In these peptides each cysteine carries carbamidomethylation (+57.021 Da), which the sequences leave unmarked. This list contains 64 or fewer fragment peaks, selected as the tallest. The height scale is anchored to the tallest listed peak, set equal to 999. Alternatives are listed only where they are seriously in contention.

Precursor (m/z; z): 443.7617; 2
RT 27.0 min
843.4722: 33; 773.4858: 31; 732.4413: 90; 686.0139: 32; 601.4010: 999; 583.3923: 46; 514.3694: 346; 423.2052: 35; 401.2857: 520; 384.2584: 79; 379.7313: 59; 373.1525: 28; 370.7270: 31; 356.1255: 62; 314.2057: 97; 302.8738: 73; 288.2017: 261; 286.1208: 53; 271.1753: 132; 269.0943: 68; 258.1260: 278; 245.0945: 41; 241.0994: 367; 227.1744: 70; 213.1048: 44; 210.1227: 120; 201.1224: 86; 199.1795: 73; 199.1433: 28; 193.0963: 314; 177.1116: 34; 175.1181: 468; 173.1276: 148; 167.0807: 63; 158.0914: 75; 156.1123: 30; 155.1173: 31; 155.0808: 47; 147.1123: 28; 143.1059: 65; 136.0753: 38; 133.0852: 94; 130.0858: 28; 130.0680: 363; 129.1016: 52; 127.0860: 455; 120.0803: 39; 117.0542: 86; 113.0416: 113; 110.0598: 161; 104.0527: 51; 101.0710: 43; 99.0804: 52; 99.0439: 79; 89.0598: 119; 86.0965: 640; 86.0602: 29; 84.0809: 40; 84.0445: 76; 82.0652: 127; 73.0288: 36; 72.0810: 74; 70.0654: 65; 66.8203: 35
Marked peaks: 175.1181 -> y1 +R, 288.2017 -> y2 +L, 401.2857 -> y3 +L, 514.3694 -> y4 +L, 601.4010 -> y5 +S, 732.4413 -> y6 +M, 155.0808 -> b1 +[Delta:H(2)C(2)]-Q, 286.1208 -> b2 +M, 373.1525 -> b3 +S, 158.0914 -> y1-NH3, 271.1753 -> y2-NH3, 384.2584 -> y3-NH3, 583.3923 -> y5-H2O, 269.0943 -> b2-NH3, 356.1255 -> b3-NH3, 127.0860 -> a1, 258.1260 -> a2, 173.1276 -> int(SL-CO), 199.1795 -> int(LL-CO), 201.1224 -> int(SL), 227.1744 -> int(LL), 314.2057 -> int(SLL), 84.0445 -> imm(Q-NH3), 86.0965 -> imm(L/I), 101.0710 -> imm(Q), 104.0527 -> imm(M)
Likeliest peptide: [Delta:H(2)C(2)]-QMSLLLR, 85%
Precursor mass error: -2.0 ppm; Backbone bonds with an ion: 6 of 6; Measured neutral mass: 885.509 Da; Residues the ladder does not order: none

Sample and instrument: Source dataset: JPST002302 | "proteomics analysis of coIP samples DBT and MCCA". Species of origin: Mus musculus. Heart lysates in RIPA buffer immunoprecipitated with anti-DBT, anti-MCCA or IgG on protein G beads; tryptic peptides analysed label-free by nanoLC C18 on Q Exactive HF, positive ESI, data-dependent acquisition. Protease for the digest: trypsin. Fragmented by HCD.